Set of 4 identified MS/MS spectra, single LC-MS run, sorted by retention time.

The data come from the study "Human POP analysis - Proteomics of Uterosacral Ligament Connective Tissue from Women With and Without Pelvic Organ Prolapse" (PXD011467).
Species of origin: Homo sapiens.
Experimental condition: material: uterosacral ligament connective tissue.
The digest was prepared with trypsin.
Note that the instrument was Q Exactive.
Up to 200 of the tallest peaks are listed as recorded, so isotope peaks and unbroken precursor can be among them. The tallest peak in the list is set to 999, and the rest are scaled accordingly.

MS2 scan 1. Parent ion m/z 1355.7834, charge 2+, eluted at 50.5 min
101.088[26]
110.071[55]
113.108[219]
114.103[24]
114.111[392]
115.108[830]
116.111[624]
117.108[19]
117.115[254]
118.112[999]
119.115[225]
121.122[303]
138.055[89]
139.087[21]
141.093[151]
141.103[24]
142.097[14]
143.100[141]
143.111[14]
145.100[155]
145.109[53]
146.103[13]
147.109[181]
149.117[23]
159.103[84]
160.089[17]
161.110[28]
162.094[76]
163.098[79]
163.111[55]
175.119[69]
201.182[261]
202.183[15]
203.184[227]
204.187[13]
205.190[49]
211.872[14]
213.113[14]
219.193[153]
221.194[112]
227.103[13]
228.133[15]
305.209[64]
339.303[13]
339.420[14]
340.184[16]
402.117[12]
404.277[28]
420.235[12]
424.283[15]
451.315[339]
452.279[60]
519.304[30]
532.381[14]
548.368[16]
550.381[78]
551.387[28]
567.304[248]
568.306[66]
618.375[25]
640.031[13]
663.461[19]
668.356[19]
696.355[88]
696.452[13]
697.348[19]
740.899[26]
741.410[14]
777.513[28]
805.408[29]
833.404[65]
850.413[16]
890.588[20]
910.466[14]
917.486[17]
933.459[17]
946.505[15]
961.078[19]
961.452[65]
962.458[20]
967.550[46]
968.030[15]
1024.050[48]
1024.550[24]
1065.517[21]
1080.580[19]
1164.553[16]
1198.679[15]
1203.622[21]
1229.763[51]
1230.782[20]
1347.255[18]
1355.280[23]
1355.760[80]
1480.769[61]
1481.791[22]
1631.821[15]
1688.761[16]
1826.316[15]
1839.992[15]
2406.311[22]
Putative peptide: (itraq8)-FDEHQSK(itraq8)PEILNLVK(itraq8) via the M+1 peak, probability 99%
Interpreted peaks: 110.07 = imm(H), 113.11 = reporter ion, 114.10 = reporter ion, 114.11 = reporter ion, 115.11 = reporter ion, 116.11 = reporter ion, 117.11 = reporter ion, 117.12 = reporter ion, 118.11 = reporter ion, 119.12 = reporter ion, 121.12 = reporter ion, 305.21 = whole tag, 340.18 = int(PEI), 424.28 = a1, 451.32 = y1, 452.28 = b1, 550.38 = y2, 551.39 = y2+i, 567.30 = b2, 568.31 = b2+i, 663.46 = y3, 668.36 = a3, 696.36 = b3, 740.90 = b7²⁺, 777.51 = y4, 805.41 = a4, 833.40 = b4, 890.59 = y5, 961.45 = b5, 962.46 = b5+i, 1024.05 = b12²⁺, 1024.55 = b12²⁺+i, 1080.58 = b13²⁺, 1229.76 = y8, 1355.28 = prec²⁺, 1480.77 = b7

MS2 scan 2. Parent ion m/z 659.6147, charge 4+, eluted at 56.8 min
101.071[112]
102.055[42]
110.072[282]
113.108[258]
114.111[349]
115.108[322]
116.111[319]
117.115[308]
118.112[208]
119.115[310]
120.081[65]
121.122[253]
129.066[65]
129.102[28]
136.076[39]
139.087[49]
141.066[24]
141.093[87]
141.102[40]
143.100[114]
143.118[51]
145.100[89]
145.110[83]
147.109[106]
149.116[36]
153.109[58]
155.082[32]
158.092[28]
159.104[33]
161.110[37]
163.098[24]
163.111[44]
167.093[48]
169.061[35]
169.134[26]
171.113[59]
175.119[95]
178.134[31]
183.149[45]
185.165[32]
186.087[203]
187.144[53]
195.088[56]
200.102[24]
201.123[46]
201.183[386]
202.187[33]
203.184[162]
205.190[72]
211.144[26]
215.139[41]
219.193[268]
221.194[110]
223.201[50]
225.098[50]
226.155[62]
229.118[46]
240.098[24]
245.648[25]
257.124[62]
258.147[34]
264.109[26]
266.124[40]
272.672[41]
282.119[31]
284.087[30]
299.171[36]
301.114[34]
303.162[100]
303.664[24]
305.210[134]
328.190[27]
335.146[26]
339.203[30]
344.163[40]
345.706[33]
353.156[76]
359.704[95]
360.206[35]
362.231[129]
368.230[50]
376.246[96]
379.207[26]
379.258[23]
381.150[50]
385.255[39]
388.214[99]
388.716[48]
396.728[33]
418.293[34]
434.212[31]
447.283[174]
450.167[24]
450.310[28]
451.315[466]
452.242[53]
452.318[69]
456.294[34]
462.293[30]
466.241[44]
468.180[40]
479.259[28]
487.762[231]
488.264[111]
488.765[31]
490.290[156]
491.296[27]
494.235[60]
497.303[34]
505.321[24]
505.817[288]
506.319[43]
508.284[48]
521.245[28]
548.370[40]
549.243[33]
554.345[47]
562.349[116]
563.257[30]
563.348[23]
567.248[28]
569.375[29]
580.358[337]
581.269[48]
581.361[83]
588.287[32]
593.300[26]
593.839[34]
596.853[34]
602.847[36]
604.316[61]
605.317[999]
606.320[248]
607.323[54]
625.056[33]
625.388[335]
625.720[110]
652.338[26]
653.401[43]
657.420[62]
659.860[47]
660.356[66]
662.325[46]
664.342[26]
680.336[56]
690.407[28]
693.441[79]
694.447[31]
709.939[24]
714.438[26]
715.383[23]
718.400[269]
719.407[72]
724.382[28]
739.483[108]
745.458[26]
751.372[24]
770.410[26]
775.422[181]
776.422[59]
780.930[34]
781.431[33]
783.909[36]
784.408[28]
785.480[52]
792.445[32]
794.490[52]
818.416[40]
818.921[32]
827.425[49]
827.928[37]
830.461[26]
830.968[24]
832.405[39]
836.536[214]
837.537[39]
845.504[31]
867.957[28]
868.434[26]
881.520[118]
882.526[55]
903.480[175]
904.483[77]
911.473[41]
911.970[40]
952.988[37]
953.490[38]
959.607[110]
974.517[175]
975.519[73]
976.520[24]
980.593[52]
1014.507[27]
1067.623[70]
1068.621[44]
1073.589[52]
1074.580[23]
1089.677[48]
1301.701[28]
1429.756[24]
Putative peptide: (itraq8)-GQDLGQAVLDAGHSVSTLEK(itraq8) via the M+2 peak, probability 99%
Interpreted peaks: 101.07 = imm(Q), 102.06 = imm(E), 110.07 = imm(H), 113.11 = reporter ion, 114.11 = reporter ion, 115.11 = reporter ion, 116.11 = reporter ion, 117.12 = reporter ion, 118.11 = reporter ion, 119.12 = reporter ion, 121.12 = reporter ion, 257.12 = int(GQA), 264.11 = int(GHS-H2O), 266.12 = int(AGH), 282.12 = int(GHS), 299.17 = int(LGQ), 305.21 = whole tag, 353.16 = int(AGHS), 362.23 = b1, 381.15 = int(DAGH), 451.32 = y1, 452.32 = y1+i, 462.29 = a2, 490.29 = b2, 491.30 = b2+i, 562.35 = y2-H2O, 563.35 = y2-H2O+i, 580.36 = y2, 581.36 = y2+i, 588.29 = b3-NH3, 593.84 = y8-H2O²⁺, 602.85 = y8²⁺, 605.32 = b3, 606.32 = b3+i, 607.32 = b3+2i, 690.41 = a4, 693.44 = y3, 694.45 = y3+i, 715.38 = y18³⁺, 718.40 = b4, 719.41 = b4+i, 724.38 = y11²⁺, 775.42 = b5, 776.42 = b5+i, 780.93 = y12²⁺, 781.43 = y12²⁺+i, 783.91 = b13²⁺, 784.41 = b13²⁺+i, 794.49 = y4, 818.42 = b14-H2O²⁺, 818.92 = b14-H2O²⁺+i, 827.43 = b14²⁺, 827.93 = b14²⁺+i, 830.46 = y13²⁺, 830.97 = y13²⁺+i, 867.96 = b15-H2O²⁺, 881.52 = y5, 882.53 = y5+i, 903.48 = b6, 904.48 = b6+i, 911.47 = b16-H2O²⁺, 911.97 = b16-H2O²⁺+i, 974.52 = b7, 975.52 = b7+i, 976.52 = b7+2i, 980.59 = y6, 1067.62 = y7, 1068.62 = y7+i, 1073.59 = b8, 1301.70 = b10, 1429.76 = b12

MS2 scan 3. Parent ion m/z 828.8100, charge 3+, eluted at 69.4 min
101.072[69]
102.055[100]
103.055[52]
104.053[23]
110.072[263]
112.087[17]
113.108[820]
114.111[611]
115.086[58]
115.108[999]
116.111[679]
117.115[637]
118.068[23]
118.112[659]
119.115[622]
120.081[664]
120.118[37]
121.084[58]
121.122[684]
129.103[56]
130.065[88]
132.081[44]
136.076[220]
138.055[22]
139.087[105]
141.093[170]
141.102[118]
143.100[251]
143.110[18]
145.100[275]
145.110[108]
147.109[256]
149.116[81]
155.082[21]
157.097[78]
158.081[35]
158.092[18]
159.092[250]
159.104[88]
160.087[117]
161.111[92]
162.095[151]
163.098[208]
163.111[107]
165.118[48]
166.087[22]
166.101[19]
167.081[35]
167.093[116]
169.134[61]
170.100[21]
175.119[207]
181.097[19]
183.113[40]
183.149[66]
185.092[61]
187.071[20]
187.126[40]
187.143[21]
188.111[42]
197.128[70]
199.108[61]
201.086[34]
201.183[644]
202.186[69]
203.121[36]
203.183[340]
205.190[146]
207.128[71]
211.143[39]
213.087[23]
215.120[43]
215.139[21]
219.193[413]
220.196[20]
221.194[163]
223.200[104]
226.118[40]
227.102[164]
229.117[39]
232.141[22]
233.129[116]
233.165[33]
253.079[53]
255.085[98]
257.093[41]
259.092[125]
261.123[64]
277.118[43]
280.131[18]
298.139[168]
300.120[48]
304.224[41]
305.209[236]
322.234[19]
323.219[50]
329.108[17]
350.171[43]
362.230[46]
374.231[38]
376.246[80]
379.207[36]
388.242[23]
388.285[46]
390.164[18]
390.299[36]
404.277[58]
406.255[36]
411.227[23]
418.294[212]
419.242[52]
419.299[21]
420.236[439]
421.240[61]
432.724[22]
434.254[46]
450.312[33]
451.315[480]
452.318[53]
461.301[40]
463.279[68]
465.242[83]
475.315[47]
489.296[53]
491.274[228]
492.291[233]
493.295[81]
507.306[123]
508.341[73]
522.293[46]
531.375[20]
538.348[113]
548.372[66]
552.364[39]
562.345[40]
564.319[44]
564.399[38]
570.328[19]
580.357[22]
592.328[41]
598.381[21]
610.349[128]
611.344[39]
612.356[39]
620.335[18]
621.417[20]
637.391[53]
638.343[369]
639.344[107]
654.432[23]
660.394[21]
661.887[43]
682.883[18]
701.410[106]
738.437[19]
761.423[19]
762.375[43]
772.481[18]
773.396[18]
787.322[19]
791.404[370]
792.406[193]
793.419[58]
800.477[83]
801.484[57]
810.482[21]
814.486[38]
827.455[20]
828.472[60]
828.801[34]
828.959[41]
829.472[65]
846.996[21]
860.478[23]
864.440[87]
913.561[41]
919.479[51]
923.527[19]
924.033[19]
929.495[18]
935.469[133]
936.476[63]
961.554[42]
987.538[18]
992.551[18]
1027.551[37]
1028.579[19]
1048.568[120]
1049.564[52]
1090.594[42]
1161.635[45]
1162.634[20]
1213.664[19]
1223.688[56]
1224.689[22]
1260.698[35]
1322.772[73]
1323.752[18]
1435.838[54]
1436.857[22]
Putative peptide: (itraq8)-DAFPEAIIVK(itraq8)PSDIFGR via the M+1 peak, probability 99%
Interpreted peaks: 102.06 = imm(E), 112.09 = imm(R-NH3), 113.11 = reporter ion, 114.11 = reporter ion, 115.11 = reporter ion, 116.11 = reporter ion, 117.12 = reporter ion, 118.11 = reporter ion, 119.12 = reporter ion, 120.12 = reporter ion, 121.12 = reporter ion, 158.09 = y1-NH3, 175.12 = y1, 232.14 = y2, 298.14 = int(PEA), 300.12 = int(PSD), 305.21 = whole tag, 379.21 = y3, 420.24 = b1, 421.24 = b1+i, 463.28 = a2, 491.27 = b2, 492.29 = y4, 493.30 = y4+i, 610.35 = a3, 612.36 = y8²⁺, 620.34 = b3-H2O, 638.34 = b3, 639.34 = b3+i, 661.89 = y9²⁺, 773.40 = y7-H2O, 791.40 = y7, 792.41 = y7+i, 810.48 = y12²⁺, 828.47 = prec³⁺, 828.80 = prec³⁺+i, 847.00 = b10²⁺, 864.44 = b5, 923.53 = y14²⁺, 924.03 = y14²⁺+i, 935.47 = b6, 936.48 = b6+i, 987.54 = b13-H2O²⁺, 1048.57 = b7, 1049.56 = b7+i, 1161.64 = b8, 1162.63 = b8+i, 1223.69 = y8, 1224.69 = y8+i, 1260.70 = b9, 1322.77 = y9, 1435.84 = y10

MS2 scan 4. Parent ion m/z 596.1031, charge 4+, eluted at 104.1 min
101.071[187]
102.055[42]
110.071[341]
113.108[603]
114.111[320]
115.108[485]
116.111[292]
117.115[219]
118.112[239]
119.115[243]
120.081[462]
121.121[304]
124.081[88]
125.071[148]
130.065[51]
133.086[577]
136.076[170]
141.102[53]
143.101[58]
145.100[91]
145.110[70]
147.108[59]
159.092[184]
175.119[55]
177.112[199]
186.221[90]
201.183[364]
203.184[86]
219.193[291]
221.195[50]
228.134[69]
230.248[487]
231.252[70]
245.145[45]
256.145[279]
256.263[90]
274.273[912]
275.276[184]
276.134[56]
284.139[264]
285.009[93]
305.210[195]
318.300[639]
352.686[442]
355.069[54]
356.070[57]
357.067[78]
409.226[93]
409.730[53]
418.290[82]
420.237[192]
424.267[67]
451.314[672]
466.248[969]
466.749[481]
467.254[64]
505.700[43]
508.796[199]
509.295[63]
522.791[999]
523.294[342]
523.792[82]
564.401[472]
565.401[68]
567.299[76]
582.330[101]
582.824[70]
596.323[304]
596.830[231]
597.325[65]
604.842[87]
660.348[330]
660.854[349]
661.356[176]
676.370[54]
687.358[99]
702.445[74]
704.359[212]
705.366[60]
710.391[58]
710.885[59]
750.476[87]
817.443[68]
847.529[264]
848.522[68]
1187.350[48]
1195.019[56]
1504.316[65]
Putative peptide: (itraq8)-DFHINLFQVLPWLK(itraq8) via the M+3 peak, probability 99%
Interpreted peaks: 101.07 = imm(Q), 110.07 = imm(H), 113.11 = reporter ion, 114.11 = reporter ion, 115.11 = reporter ion, 116.11 = reporter ion, 117.12 = reporter ion, 118.11 = reporter ion, 119.12 = reporter ion, 121.12 = reporter ion, 159.09 = imm(W), 228.13 = int(IN), 256.15 = int(PW-CO), 276.13 = int(FQ), 284.14 = int(PW), 305.21 = whole tag, 352.69 = b3²⁺, 409.23 = b4²⁺, 409.73 = b4²⁺+i, 420.24 = b1, 424.27 = y4²⁺, 451.31 = y1, 466.25 = b5²⁺, 466.75 = b5²⁺+i, 467.25 = b5²⁺+2i, 522.79 = b6²⁺, 523.29 = b6²⁺+i, 523.79 = b6²⁺+2i, 564.40 = y2, 565.40 = y2+i, 567.30 = b2, 660.35 = b8²⁺, 660.85 = b8²⁺+i, 661.36 = b8²⁺+2i, 676.37 = a3, 704.36 = b3, 705.37 = b3+i, 750.48 = y3, 817.44 = b4, 847.53 = y4